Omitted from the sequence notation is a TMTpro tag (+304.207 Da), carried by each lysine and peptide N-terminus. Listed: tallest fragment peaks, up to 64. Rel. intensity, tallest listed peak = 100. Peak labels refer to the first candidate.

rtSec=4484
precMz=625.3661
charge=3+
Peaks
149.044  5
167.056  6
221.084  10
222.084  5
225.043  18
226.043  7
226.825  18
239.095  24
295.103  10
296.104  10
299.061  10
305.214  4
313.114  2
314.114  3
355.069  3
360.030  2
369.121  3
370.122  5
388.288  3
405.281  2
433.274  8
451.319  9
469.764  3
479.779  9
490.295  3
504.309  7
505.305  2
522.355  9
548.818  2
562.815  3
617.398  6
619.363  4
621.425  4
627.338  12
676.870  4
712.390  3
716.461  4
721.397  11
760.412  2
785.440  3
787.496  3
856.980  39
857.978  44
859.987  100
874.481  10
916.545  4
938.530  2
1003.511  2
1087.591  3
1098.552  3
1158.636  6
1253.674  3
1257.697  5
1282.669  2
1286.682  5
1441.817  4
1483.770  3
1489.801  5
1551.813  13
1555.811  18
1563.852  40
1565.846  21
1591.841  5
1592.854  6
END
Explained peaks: 305.214 [intact tag], 405.281 [a1], 433.274 [b1], 451.319 [y1], 504.309 [b2], 522.355 [y2], 617.398 [b3], 619.363 [p-H2O^3+], 621.425 [y3], 716.461 [b4], 787.496 [b5], 938.530 [b6], 1087.591 [y7], 1158.636 [y8], 1253.674 [b9], 1257.697 [y9], 1441.817 [y11]
Best match: QAIVAEVSEVAK plus a sodium ion in place of a proton (+21.982 Da), site not determined (40%)
Measured neutral mass: 1873.076 Da

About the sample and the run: The proteins were cleaved with trypsin. Measurements were performed with Orbitrap Fusion Lumos as the instrument.